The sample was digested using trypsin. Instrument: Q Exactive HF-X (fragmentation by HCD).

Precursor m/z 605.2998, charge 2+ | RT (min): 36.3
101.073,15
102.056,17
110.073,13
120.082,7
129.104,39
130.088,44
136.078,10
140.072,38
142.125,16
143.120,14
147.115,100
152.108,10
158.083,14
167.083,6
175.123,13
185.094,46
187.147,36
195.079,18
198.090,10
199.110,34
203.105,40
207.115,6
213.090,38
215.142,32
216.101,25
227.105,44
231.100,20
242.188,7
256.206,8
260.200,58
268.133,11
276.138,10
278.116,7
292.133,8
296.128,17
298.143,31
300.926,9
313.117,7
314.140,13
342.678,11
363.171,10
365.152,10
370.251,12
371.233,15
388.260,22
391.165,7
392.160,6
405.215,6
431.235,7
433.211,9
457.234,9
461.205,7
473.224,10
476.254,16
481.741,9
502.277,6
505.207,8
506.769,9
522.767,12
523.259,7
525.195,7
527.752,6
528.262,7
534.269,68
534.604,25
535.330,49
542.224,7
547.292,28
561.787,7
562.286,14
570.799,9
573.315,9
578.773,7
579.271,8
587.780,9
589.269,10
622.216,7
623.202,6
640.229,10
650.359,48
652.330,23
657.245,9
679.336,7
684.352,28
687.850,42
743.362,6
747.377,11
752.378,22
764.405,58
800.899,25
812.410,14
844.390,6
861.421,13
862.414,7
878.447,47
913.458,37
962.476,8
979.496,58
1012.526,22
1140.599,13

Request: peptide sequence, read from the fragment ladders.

The 2+ precursor at m/z 605.2998 corresponds to a neutral mass of 1208.585 Da.

y ladder as read from the C-terminus, with water plus a proton (19.018) as the base:
y1 147.115: +128.097 = K
y2 260.200: +113.085 = L/I
y3 388.260: +128.060 = Q
y4 535.330: +147.070 = F
y5 650.359: +115.029 = D
y6 764.405: +114.046 = N
y7 878.447: +114.042 = N
y8 979.496: +101.049 = T
From the final y ion to the whole peptide (MH+): 230.10 = a gap that fits E + T, or M + V (order open)

Together the steps give [230.10]TNNDFQLK, with each open stretch written as its mass. Each L may be isoleucine.

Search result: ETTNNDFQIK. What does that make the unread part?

230.10 Da is ET, whose residues add up to 230.090.
Its calculated mass is 1208.567 Da, and the precursor gives 1208.585.

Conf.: 99%
Marked peaks:
mz,ion
101.073,imm Q
102.056,a1
120.082,imm F
129.104,y1-H2O
130.088,y1-NH3
147.115,y1
203.105,a2
213.090,b2-H2O
231.100,b2
242.188,y2-H2O
260.200,y2
314.140,b3-H2O
370.251,y3-H2O
371.233,y3-NH3
388.260,y3
391.165,internal-DFQ
481.741,y8-NH3^2
505.207,internal-NDFQ
535.330,y4
542.224,b5-H2O
650.359,y5
747.377,y6-NH3
764.405,y6
861.421,y7-NH3
878.447,y7
962.476,y8-NH3
979.496,y8